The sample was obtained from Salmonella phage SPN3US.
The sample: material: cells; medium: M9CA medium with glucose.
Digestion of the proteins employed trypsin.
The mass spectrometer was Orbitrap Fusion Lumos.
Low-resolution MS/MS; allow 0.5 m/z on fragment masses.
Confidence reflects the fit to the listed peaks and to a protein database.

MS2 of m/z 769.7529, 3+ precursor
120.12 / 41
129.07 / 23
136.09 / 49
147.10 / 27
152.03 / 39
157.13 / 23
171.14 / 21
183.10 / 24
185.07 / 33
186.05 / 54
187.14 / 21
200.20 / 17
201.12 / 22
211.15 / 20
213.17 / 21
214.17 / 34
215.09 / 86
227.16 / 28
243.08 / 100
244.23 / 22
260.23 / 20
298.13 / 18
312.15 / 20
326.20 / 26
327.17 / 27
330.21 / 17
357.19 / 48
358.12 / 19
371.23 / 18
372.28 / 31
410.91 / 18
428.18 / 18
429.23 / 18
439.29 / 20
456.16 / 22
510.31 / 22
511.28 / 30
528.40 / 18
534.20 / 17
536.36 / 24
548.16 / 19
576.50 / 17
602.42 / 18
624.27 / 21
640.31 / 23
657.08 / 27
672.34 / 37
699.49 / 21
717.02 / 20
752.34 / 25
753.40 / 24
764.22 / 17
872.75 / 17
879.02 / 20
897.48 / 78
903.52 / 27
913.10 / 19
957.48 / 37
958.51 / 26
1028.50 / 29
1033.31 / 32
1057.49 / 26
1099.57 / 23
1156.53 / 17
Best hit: NVLESGVAPEVLAAGDISIDPLK
Posterior probability: 99%
Other candidates: none close
Molecular formula: C102H171N25O35
Monoisotopic mass: 2306.2369 Da
Explained intensity: 33%
From protein: Uncharacterized protein (SPN3US_0127, G5DEM0)
Taxon: Salmonella phage
Neutral mass: 2306.237 Da
Residues whose order the peaks leave open: N1-V2, S5-V11, G15-I17, S18-D20
Interpreted peaks: 147.10 -> y1, 260.23 -> y2, 357.19 -> y3, 672.34 -> y6, 957.48 -> y9, 1028.50 -> y10, 1099.57 -> y11, 214.17 -> b2, 327.17 -> b3, 456.16 -> b4, 548.16 -> b11(2+), 640.31 -> b13(2+), 129.07 -> y1-H2O, 243.08 -> y2-NH3, 752.34 -> b8-H2O, 186.05 -> a2, 428.18 -> a4, 958.51 -> y9 iso1